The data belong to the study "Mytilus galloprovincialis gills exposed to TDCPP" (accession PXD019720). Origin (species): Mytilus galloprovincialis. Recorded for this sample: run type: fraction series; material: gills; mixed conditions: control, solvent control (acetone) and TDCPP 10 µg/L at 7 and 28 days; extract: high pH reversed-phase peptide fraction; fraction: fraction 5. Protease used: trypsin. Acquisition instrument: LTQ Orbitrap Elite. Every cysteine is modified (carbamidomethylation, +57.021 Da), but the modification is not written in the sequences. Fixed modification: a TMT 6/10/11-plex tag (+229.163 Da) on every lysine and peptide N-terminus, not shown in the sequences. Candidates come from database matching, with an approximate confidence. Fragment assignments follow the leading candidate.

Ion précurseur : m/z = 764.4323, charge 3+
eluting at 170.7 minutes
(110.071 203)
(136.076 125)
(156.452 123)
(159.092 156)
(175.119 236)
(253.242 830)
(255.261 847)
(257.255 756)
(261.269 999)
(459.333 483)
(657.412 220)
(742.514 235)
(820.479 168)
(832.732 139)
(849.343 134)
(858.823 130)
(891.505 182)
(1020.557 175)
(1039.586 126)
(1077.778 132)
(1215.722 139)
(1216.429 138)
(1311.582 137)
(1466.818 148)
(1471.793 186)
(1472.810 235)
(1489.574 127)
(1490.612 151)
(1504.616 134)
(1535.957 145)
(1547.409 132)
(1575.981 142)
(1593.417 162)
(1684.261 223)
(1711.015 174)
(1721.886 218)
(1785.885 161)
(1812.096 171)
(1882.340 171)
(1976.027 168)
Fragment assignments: 175.119 = y1, 742.514 = y4, 657.412 = b4, 1721.886 = y12, 1471.793 = y10, 891.505 = b6, 1020.557 = b7, 820.479 = b5, 159.092 = Imm-W, 136.076 = Imm-Y
Peptide candidates:
1. INISYAEEWVDKPLR (prob. 99%)
Monoisotopic mass: 2290.2727 Da; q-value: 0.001; Protein's organism: Mytilus galloprovincialis; Observed mass: 2290.275 Da